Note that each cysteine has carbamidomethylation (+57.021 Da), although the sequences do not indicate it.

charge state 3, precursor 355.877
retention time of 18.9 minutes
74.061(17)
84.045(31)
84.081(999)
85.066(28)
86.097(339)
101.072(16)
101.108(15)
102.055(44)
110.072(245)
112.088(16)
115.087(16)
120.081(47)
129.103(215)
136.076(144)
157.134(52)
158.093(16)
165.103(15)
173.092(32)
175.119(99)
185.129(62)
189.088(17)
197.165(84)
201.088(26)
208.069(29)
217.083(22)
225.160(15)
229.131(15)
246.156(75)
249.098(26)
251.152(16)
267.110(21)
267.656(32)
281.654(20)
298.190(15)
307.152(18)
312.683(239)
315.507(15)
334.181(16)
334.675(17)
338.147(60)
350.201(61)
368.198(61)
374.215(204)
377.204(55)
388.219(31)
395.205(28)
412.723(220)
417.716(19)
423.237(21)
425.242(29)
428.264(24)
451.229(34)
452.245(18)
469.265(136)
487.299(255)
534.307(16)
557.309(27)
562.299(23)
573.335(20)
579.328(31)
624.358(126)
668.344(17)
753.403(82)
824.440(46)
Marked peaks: {"84.05": "immonium E-H2O", "84.08": "immonium K-NH3", "86.10": "immonium L/I", "101.07": "immonium Q", "101.11": "a1", "102.06": "immonium E", "110.07": "immonium H", "112.09": "immonium R-NH3", "157.13": "int. IA-CO", "158.09": "y1-NH3", "173.09": "int. AE-CO", "175.12": "y1", "185.13": "int. IA", "201.09": "int. AE", "225.16": "b2-NH3", "229.13": "y2-NH3", "246.16": "y2", "249.10": "int. EH-H2O", "251.15": "int. HL", "267.11": "int. EH", "281.65": "b5-NH3 2+", "312.68": "y5 2+", "338.15": "int. AEH", "350.20": "precursor-NH3 3+", "368.20": "y6-H2O 2+", "374.22": "y3", "377.20": "y6 2+", "412.72": "y7 2+", "425.24": "b4-NH3", "451.23": "int. IAEH", "469.27": "y8 2+", "487.30": "y4", "562.30": "b5-NH3", "579.33": "b5", "624.36": "y5", "753.40": "y6", "824.44": "y7"}
Rank 1: KIAEHLQAR (prob. 0.99)
Theoretical neutral mass: 1064.6091 Da
Share of listed intensity explained: 80%
Bonds covered: 8 of 8

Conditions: Source species: Burkholderia sp. H5.7(2011). The proteins had been digested by trypsin. The instrument was Q Exactive.